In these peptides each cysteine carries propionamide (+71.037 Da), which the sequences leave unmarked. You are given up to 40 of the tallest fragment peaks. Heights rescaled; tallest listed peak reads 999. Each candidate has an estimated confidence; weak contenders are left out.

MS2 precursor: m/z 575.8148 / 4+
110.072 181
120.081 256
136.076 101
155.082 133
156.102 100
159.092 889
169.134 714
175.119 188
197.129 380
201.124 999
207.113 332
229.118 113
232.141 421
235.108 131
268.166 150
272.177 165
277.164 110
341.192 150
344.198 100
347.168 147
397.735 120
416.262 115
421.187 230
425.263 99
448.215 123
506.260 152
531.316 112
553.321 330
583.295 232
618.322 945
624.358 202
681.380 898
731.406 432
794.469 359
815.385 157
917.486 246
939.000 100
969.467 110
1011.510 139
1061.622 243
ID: DIPVFMITHGQPGLLGAGAHLR, fairly confident
PTMs: none; Error: +1.8 ppm; Matched intensity: 55%; Precursor neutral mass: 2299.230 Da; Order not shown by the fragments: D1-I2, P3-T8, H9-Q11, P12-L14, G18-A19, H20-L21
Annotation: 175.119 -> y1 | 425.263 -> y3 | 553.321 -> y5 | 277.164 -> y5++ | 624.358 -> y6 | 681.380 -> y7 | 341.192 -> y7++ | 794.469 -> y8 | 397.735 -> y8++ | 1061.622 -> y11 | 531.316 -> y11++ | 229.118 -> b2 | 917.486 -> b8 | 201.124 -> a2 | 155.082 -> int. PG | 169.134 -> int. PV-CO | 197.129 -> int. PV | 268.166 -> int. PGL | 344.198 -> int. PVF | 110.072 -> imm. H | 120.081 -> imm. F

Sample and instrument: enzyme=trypsin. The peptides were measured on Q Exactive.